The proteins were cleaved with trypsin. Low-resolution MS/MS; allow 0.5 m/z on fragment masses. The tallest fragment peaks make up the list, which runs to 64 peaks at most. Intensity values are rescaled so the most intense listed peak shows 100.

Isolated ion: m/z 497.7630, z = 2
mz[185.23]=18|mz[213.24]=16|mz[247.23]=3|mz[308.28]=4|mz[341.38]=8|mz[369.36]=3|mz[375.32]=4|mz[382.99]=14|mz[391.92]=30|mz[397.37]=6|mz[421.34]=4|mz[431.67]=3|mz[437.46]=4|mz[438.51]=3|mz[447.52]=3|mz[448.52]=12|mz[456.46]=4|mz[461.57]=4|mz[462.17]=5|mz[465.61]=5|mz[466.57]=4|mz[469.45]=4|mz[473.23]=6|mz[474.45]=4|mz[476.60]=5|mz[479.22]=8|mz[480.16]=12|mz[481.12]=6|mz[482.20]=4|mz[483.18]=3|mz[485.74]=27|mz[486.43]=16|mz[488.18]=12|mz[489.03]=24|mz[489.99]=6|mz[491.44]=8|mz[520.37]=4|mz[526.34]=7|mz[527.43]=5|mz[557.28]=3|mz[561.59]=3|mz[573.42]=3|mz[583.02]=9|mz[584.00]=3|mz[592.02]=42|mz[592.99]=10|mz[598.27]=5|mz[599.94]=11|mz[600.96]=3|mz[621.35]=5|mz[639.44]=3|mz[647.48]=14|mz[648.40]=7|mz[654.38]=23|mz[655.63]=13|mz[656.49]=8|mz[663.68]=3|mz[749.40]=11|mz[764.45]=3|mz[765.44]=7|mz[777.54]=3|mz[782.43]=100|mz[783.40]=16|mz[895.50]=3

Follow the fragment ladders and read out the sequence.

The precursor at m/z 497.7630 with charge 2+ has a neutral mass of 993.511 Da.

The y ions, taken from the C-terminus, build up from water plus a proton (19.018):
y? 397.37: +378.35 = an open gap
y? 526.34: +128.97 = E
y? 654.38: +128.04 = K/Q
y? 782.43: +128.05 = K/Q
y? 895.50: +113.07 = L/I
From the last y ion to the intact peptide (MH+): 99.02 = V

Start at 1.007 (a proton) and follow the b series from the N-terminus:
b2 213.24: +212.23 = tentatively D + P, or L/I + V, order unknown
b3 341.38: +128.14 = K/Q
b4 469.45: +128.07 = K/Q
b5 598.27: +128.82 = E
Delta mass, final b ion to full peptide (MH+ minus water): 378.24 = an open gap

Combined: VL(K/Q)(K/Q)E<378.35>. These steps give only the mass of each gap. L = Leu or Ile.

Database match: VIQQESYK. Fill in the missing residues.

378.35: SYK, 378.190 by calculation
Whole peptide: calculated 993.513 Da, measured 993.511.

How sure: secure
What each peak is: 185.23 [a2]; 213.24 [b2]; 341.38 [b3]; 382.99 [y6-H2O(2+)]; 391.92 [y6(2+)]; 397.37 [y3]; 448.52 [y7(2+)]; 469.45 [b4]; 489.03 [prec-H2O(2+)]; 526.34 [y4]; 598.27 [b5]; 654.38 [y5]; 764.45 [y6-H2O]; 765.44 [y6-NH3]; 782.43 [y6]; 783.40 [y6 iso1]; 895.50 [y7]